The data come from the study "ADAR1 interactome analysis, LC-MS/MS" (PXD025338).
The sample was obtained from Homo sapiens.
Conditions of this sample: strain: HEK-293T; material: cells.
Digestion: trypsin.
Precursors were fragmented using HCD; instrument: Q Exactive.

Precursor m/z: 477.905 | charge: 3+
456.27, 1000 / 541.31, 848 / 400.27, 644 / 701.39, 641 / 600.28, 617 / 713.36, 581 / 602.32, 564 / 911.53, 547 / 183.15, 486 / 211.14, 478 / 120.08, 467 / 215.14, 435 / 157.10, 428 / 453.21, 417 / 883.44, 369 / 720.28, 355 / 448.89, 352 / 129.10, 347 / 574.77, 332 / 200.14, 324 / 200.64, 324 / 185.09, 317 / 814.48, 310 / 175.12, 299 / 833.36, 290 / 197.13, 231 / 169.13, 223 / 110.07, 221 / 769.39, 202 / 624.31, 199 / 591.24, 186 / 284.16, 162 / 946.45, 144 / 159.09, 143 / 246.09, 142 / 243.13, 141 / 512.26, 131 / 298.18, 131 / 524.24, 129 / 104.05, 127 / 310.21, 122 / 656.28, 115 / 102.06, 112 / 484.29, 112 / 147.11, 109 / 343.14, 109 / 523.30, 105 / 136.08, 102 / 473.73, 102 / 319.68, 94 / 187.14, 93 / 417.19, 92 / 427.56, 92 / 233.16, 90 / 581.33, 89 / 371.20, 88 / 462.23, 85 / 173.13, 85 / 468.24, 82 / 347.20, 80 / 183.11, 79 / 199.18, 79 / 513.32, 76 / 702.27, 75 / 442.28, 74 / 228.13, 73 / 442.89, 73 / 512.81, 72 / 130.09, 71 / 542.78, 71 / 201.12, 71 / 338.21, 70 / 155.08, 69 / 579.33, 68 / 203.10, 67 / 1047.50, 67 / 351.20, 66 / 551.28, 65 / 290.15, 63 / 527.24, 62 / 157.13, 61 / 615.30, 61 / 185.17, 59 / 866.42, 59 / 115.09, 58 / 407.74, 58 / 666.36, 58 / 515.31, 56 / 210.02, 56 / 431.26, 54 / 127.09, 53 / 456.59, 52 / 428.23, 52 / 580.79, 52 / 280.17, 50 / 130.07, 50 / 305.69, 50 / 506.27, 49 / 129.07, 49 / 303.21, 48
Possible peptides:
#1 SPVTTLLEC[Carbamidomethyl]M[Oxidation]HK (99%)
Mods: carbamidomethylation on C9 and oxidation on M10
Intensity explained: 25%
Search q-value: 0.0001
Protein: Double-stranded RNA-specific adenosine deaminase (ADAR, P55265)
Protein positions: 614-625
Protein's organism: Homo sapiens
Neutral mass: 1430.693 Da
Explained peaks:
| m/z | ion |
|---|---|
| 157.10 | a2 |
| 720.28 | y5 |
| 448.89 | y11+++ |
| 129.10 | y1-H2O |
| 574.77 | y9++ |
| 185.09 | b2 |
| 833.36 | y6 |
| 110.07 | immonium H |
| 624.31 | y10++ |
| 591.24 | y4 |
| 284.16 | b3 |
| 946.45 | y7 |
| 524.24 | y8++ |
| 104.05 | immonium M |
| 656.28 | y5-CH4SO |
| 102.06 | immonium E |
| 147.11 | y1 |
| 473.73 | y7++ |
| 417.19 | y6++ |
| 581.33 | b6-H2O |
| 468.24 | b5-H2O |
| 702.27 | y5-H2O |
| 130.09 | y1-NH3 |
| 542.78 | y9-CH4SO++ |
| 1047.50 | y8 |
| 527.24 | y4-CH4SO |
| 615.30 | y10-H2O++ |